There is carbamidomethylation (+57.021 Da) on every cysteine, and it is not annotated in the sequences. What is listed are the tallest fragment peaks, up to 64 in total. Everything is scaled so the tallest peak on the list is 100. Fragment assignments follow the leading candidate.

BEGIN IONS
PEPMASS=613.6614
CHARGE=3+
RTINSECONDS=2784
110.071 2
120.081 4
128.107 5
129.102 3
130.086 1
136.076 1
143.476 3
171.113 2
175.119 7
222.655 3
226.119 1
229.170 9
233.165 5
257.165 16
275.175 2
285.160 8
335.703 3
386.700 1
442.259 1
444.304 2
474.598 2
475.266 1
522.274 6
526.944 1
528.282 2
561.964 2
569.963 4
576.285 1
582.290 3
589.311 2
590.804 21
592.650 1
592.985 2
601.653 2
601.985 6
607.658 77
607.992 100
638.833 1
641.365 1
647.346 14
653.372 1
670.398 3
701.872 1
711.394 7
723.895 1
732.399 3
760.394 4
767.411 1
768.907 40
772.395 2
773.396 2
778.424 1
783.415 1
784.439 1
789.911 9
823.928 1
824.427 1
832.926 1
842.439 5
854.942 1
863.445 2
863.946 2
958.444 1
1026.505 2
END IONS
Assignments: 175.119 y1+ +R, 444.304 y3+ +IR, 222.655 y3++, 670.398 y5+ +PE, 335.703 y5++, 784.439 y6+ +N, 442.259 y7++ +V, 522.274 y8++ +C, 590.804 y9++ +H, 647.346 y10++ +I, 711.394 y11++ +K, 474.598 y11+++, 768.907 y12++ +D, 842.439 y13++ +F, 561.964 y13+++, 832.926 b13++, 653.372 y5-NH3+, 767.411 y6-NH3+, 1026.505 y8-NH3+, 582.290 y9-NH3++, 638.833 y10-NH3++, 760.394 y12-NH3++, 285.160 b2-H2O+, 528.282 b4-H2O+, 641.365 b5-H2O+, 778.424 b6-H2O+, 576.285 b9-H2O++, 823.928 b13-H2O++, 128.107 a1+, 275.175 a2+, 607.658 p-H2O+++, 110.071 imm(H), 120.081 imm(F), 607.992 p-H2O+++ 13C, 824.427 b13-H2O++ 13C
Top candidate: (ac)-LFDKIHCVNPEIRR 90%
Chemical formula: C81H131N25O22S
Theoretical neutral mass: 1837.9621 Da
Precursor error: +0.1 ppm
Matched intensity: 79%
From protein: Chromosome condensation protein dpy-27 (dpy-27, P48996)
Organism: Caenorhabditis elegans
Order not fixed by the main ion series: P10-E11, I12-R13

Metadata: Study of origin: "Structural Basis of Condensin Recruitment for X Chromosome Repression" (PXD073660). The sample was prepared from Caenorhabditis elegans. Recorded for this sample: treatment: BS3 cross-linking; dose: 0.5 mM BS3; extract: in-gel trypsin digest of cross-linked bands. Protease used: trypsin. The experiment used Orbitrap Ascend as its mass spectrometer.